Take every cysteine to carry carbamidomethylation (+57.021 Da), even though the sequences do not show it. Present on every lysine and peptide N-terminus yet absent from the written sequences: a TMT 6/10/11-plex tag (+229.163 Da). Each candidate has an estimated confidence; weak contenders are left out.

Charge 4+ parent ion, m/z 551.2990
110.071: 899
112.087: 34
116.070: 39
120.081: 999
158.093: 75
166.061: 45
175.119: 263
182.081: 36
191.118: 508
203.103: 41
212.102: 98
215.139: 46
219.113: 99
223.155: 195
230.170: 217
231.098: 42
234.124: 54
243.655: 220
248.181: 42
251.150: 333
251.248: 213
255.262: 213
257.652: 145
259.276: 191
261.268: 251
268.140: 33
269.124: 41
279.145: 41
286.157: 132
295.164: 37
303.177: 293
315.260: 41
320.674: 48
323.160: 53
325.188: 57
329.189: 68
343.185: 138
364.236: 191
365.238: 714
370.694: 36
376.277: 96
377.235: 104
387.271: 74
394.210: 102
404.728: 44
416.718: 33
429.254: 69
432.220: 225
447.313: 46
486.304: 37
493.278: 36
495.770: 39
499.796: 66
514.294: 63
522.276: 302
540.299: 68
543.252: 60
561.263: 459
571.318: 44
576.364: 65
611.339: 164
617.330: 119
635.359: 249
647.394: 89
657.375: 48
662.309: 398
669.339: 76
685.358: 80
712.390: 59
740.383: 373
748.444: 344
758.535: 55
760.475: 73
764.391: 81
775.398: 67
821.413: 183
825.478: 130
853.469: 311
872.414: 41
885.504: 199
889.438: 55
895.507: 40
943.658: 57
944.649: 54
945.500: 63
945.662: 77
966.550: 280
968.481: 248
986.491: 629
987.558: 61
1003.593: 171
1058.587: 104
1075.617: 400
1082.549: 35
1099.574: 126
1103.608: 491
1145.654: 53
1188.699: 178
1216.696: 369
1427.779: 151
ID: AFYEILHLPNLTEEQR 99%
Calculated mass: 2201.1684 Da | Mass error: -0.7 ppm | Share of listed intensity explained: 56% | Cleavages seen: 13 of 15 | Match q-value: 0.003 | Protein match: Immunoglobulin G-binding protein A (spa, P38507) | Taxon: Staphylococcus aureus
Marked peaks: 175.119 is y1; 303.177 is y2; 432.220 is y3; 561.263 is y4; 662.309 is y5; 775.398 is y6; 889.438 is y7; 986.491 is y8; 1099.574 is y9; 611.339 is b3; 740.383 is b4; 853.469 is b5; 966.550 is b6; 1103.608 is b7; 1216.696 is b8; 657.375 is b9^2; 1427.779 is b10; 158.093 is y1-NH3; 543.252 is y4-H2O; 872.414 is y7-NH3; 968.481 is y8-H2O; 1082.549 is y9-NH3; 712.390 is a4; 1075.617 is a7; 1188.699 is a8; 203.103 is int. TE-CO; 212.102 is int. PN; 215.139 is int. LT; 223.155 is int. LH-CO; 231.098 is int. TE; 251.150 is int. LH; 325.188 is int. LPN; 364.236 is int. ILH; 493.278 is int. EILH; 110.071 is H immonium; 112.087 is R-NH3 immonium; 120.081 is F immonium; 230.170 is cleaved tag

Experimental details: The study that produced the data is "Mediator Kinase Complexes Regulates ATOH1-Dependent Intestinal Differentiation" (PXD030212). The sample originates from Mus musculus. The study asks how the Mediator kinases CDK8 and CDK19 control intestinal secretory cell differentiation. Mouse small intestinal organoids lacking both kinases were compared with wild-type organoids by phospho-proteomics, and Mediator and SWI/SNF interactors were identified by immunoprecipitation (MED1, MED12, ARID1A, IgG controls). The one deposited run is a TMT-multiplexed mix of conditions. The sample: material: small intestinal organoids. Protein digestion was performed with trypsin. Instrument of acquisition: Orbitrap Exploris 480.